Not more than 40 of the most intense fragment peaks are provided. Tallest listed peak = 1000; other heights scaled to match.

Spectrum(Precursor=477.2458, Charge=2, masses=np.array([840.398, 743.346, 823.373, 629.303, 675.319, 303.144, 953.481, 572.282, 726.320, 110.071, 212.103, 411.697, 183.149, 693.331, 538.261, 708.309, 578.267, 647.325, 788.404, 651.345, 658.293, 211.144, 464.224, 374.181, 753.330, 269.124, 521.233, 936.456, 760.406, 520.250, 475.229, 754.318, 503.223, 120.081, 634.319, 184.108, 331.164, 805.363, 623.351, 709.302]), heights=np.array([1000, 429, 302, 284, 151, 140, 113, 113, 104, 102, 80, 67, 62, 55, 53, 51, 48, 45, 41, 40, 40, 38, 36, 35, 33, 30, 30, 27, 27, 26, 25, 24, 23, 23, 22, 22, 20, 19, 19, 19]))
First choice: LPNGPTAHF
ID confidence: 0.99
Theoretical neutral mass: 952.4767 Da | Backbone bonds with an ion: 8 of 8 | Source protein: Ribosome production factor 1 (RPF1, Q9H9Y2) | Residues: 213-221 | Measured neutral mass: 952.477 Da
Explained peaks: 303.14 = y2 | 374.18 = y3 | 475.23 = y4 | 572.28 = y5 | 629.30 = y6 | 743.35 = y7 | 840.40 = y8 | 211.14 = b2 | 651.35 = b7 | 788.40 = b8 | 726.32 = y7-NH3 | 823.37 = y8-NH3 | 411.70 = y8-H2O²⁺ | 634.32 = b7-NH3 | 183.15 = a2 | 623.35 = a7 | 760.41 = a8 | 953.48 = prec | 184.11 = int PN-CO | 212.10 = int PN | 269.12 = int PNG | 538.26 = int PNGPTA | 110.07 = H immonium | 120.08 = F immonium

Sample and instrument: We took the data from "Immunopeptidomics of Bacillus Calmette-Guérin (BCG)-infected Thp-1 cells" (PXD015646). Experimental condition: organism: Homo sapiens infected with Mycobacterium bovis BCG; strain: THP-1; material: macrophage-like cells (PMA-differentiated); treatment: infection with BCG-GFP; extract: HLA class I-bound peptides (W6/32 immunoprecipitation); fraction: pooled odd HPLC fractions. Digestion: none; peptides measured without protease treatment. MS used: Orbitrap Fusion Lumos.